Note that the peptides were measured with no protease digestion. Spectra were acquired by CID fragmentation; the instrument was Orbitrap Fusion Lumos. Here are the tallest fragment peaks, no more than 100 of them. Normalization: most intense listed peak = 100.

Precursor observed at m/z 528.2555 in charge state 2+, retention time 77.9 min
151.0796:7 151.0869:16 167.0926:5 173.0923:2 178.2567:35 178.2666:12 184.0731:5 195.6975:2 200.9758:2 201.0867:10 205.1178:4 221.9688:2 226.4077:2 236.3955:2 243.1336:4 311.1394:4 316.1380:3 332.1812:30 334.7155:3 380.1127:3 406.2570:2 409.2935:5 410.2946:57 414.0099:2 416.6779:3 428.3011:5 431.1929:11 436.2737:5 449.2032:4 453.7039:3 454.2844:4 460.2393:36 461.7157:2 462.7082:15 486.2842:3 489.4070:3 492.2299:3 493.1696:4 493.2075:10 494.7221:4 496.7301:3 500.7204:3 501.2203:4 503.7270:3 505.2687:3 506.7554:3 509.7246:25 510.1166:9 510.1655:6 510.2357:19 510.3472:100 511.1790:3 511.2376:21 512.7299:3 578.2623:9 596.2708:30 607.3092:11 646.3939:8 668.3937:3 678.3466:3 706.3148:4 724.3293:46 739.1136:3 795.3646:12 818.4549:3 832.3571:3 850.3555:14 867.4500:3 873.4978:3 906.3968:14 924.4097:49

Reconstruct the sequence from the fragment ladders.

Precursor record: m/z 528.2555 | charge 2+ | neutral mass 1054.496 Da.

y ladder as read from the C-terminus, with water plus a proton (19.018) as the base:
y? 332.1812: +313.1634 = residues not identified by this step
y? 460.2393: +128.0581 = Q
y? 607.3092: +147.0699 = F
y? 678.3466: +71.0374 = A
Step from the last y ion to MH+: 377.16 = residues not identified by this step

b series | from N-terminus | start H+ (1.007):
b? 449.2032: +448.1959 = residues not identified by this step
b? 596.2708: +147.0676 = F
b? 724.3293: +128.0585 = Q
b? 795.3646: +71.0353 = A
b? 924.4097: +129.0451 = E
Final b -> MH+ less water: 113.08 = L/I

From these steps alone: <377.16>AFQAEL. L = Leu or Ile.

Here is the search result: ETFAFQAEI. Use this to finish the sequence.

The gap of 377.16 is ETF, calculated 377.159.
The whole peptide comes to 1054.497 Da, against 1054.496 measured.

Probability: 99%
Annotation: y3 at 332.1812, y4 at 460.2393, y5 at 607.3092, y6 at 678.3466, b4 at 449.2032, b5 at 596.2708, b6 at 724.3293, b7 at 795.3646, b8 at 924.4097, y2-H2O at 243.1336, b4-H2O at 431.1929, b5-H2O at 578.2623, b6-H2O at 706.3148, b8-H2O at 906.3968